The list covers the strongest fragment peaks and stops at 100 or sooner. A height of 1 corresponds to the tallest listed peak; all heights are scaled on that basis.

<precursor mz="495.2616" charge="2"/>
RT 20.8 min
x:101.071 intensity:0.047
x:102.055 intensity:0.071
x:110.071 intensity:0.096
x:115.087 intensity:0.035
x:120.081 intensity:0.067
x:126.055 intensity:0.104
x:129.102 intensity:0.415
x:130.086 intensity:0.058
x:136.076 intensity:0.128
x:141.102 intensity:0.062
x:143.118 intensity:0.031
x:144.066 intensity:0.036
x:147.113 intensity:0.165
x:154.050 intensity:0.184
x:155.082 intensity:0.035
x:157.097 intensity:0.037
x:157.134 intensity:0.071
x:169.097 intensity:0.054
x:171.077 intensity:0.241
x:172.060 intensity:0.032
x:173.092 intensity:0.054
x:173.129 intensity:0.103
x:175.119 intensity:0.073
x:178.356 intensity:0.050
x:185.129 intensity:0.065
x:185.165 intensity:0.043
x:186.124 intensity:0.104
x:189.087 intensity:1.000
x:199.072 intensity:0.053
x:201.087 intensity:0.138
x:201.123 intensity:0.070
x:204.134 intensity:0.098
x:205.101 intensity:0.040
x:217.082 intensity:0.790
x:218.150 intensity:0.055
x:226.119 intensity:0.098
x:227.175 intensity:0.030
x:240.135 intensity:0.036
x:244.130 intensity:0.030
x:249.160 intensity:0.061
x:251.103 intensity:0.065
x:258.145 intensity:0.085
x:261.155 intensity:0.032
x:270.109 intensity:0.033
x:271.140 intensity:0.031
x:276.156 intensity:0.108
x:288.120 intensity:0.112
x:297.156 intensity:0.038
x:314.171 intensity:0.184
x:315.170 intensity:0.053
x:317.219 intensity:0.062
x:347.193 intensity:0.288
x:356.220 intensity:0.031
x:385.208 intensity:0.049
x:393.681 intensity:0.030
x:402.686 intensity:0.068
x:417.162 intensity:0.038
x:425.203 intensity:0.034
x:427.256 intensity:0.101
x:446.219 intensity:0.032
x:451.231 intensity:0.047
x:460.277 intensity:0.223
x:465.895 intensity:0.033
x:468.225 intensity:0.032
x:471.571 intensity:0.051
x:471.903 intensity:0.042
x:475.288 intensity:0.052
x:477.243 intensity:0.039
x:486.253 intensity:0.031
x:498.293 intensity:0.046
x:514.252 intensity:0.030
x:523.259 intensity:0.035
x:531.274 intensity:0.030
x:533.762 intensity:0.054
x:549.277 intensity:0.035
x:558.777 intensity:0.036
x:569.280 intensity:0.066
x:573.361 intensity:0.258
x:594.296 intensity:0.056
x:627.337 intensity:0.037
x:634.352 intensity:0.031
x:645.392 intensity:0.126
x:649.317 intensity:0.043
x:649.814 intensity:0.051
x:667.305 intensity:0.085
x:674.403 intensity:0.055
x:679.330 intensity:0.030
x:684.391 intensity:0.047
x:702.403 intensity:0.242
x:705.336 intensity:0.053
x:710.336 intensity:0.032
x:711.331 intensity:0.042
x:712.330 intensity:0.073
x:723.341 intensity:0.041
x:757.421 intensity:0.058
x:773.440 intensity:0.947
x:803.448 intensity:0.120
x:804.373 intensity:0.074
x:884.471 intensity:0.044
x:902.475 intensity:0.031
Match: SEAELLAEK (confidence 0.99)
Mods: none | Calculated mass: 988.5077 Da | Error: +1.0 ppm | Matched intensity: 57% | Bonds covered: 7 of 8 | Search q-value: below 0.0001 | Neutral mass: 988.509 Da | Order not shown by the fragments: S1-E2
Peak annotations: y1 +K = 147.113; y2 +E = 276.156; y3 +A = 347.193; y4 +L = 460.277; y5 +L = 573.361; y6 +E = 702.403; y7 +A = 773.440; b2 +SE = 217.082; b3 +A = 288.120; b4 +E = 417.162; y1-H2O = 129.102; y1-NH3 = 130.086; y2-H2O = 258.145; y6-H2O = 684.391; y8-H2O = 884.471; b2-H2O = 199.072; b3-H2O = 270.109; a2 = 189.087; prec-H2O²⁺ = 486.253; int. LA-CO = 157.134; int. EA-CO = 173.092; int. LA = 185.129; int. EA = 201.087; int. LL = 227.175; int. AEL = 314.171; int. ELL = 356.220; int. AELL = 427.256; imm(E) = 102.055

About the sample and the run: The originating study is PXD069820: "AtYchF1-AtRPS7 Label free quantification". Species of origin: Arabidopsis thaliana. Sample conditions: material: whole seedlings; time: 11 days old. The enzyme used for digestion was trypsin. Measured on Orbitrap Fusion Lumos (HCD).